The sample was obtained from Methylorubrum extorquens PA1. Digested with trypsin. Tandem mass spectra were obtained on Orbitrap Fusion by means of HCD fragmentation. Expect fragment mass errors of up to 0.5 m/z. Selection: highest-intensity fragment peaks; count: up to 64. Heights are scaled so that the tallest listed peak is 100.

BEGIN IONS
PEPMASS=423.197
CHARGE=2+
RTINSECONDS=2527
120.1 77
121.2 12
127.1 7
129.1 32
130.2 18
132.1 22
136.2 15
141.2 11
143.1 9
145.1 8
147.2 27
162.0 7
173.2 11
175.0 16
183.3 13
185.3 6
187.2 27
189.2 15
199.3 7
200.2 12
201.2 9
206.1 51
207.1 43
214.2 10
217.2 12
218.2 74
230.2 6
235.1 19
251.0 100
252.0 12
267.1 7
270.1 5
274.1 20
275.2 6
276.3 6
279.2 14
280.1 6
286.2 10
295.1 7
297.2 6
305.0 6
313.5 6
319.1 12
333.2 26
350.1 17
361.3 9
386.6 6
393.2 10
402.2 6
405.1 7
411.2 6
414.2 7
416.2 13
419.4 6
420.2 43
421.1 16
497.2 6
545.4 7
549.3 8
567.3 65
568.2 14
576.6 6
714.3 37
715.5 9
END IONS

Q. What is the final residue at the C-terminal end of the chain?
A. Lysine, written K.

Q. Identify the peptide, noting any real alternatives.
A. MFFSDAK
Assignment confidence: almost certain
Runners-up: none found

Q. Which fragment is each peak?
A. 251.0 a2+, 120.1 imm. F, 218.2 y2+, 567.3 y5+, 420.2 y4+, 714.3 y6+, 129.1 y1-H2O+, 147.2 y1+, 333.2 y3+, 421.1 y4+ isotope, 568.2 y5+ isotope, 279.2 b2+, 200.2 y2-H2O+, 715.5 y6+ isotope, 549.3 y5-H2O+, 414.2 precursor-H2O++, 402.2 y4-H2O+